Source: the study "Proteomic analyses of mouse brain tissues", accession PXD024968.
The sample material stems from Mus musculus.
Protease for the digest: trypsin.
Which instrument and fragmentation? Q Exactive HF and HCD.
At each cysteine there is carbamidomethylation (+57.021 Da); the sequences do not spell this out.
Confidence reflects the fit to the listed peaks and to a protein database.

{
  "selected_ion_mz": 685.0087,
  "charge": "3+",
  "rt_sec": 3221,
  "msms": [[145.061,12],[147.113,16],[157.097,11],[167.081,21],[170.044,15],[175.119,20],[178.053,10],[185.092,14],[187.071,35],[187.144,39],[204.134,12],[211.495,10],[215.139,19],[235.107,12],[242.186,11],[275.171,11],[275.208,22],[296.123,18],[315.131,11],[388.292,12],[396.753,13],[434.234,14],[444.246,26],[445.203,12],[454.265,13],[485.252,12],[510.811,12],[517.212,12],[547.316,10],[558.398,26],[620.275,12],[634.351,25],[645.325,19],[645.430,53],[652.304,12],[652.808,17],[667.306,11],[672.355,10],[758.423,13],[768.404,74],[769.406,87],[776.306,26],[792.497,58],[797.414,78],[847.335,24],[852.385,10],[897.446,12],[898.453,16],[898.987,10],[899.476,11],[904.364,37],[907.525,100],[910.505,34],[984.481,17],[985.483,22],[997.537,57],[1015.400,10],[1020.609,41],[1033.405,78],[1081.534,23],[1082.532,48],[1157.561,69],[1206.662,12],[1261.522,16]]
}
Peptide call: SGDGKSEDAGELDFSGLLKK, 99%
Chemical formula: C87H141N23O34
Theoretical neutral mass: 2052.0011 Da
Cleavages seen: 13 of 19
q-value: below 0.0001
Protein match: Myosin-binding protein C, fast-type (Mybpc2, Q5XKE0)
Position in protein: 167-186
Species: Mus musculus
Observed mass: 2052.004 Da
Order not shown by the fragments: S1-G2, D3-K5, S6-D8, G16-L17
What each peak is: b(2) = 145.061; y(1) = 147.113; y(2) = 275.208; y(3) = 388.292; y(7)^2 = 396.753; b(5) = 445.203; y(8)^2 = 454.265; y(9)^2 = 510.811; b(11)^2 = 517.212; y(5) = 558.398; y(6) = 645.430; b(8) = 776.306; y(7) = 792.497; b(9) = 847.335; b(10) = 904.364; y(8) = 907.525; b(11)-18 = 1015.400; y(9) = 1020.609; b(11) = 1033.405; b(13) = 1261.522